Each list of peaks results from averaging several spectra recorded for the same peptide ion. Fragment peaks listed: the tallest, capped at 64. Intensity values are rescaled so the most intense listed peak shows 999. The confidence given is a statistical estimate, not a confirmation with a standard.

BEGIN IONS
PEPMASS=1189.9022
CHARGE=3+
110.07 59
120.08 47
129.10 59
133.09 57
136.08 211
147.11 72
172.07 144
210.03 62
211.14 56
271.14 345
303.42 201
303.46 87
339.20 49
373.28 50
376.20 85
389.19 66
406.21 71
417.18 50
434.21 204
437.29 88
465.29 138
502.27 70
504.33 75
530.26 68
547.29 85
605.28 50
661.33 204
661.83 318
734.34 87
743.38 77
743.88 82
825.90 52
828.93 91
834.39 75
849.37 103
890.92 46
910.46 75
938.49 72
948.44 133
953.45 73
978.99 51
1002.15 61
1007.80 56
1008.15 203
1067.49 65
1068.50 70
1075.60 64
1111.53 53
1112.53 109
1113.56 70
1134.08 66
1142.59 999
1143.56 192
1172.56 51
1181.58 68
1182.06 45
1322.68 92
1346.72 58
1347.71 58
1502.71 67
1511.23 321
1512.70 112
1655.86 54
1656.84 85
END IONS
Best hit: GNVYIPPC[+57.0215]TINN[+0.9840]GQNIVVDFGNINPEHVDNSR
Match confidence: 0.70
Next best: GNVYIPPC[+57.0215]TIN[+0.9840]NGQNIVVDFGNINPEHVDNSR 0.10
Ions assigned under the best match:
- y(3), 376.20
- y(8), 953.45
- y(9), 1067.49
- y(20) 2+, 1112.53
- y(27) 2+, 1511.23
- b(2), 172.07
- b(3), 271.14
- b(4), 434.21
- b(5), 547.29
- y(27)-NH3 2+, 1502.71
- b(4)-NH3, 417.18
- b(5)-NH3, 530.26
- b(14)-NH3, 1512.70
- a(4), 406.21
- H immonium, 110.07
- F immonium, 120.08
- Y immonium, 136.08
- y(9) isotope, 1068.50

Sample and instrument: The sample originates from Escherichia coli. Spectra were acquired by HCD fragmentation.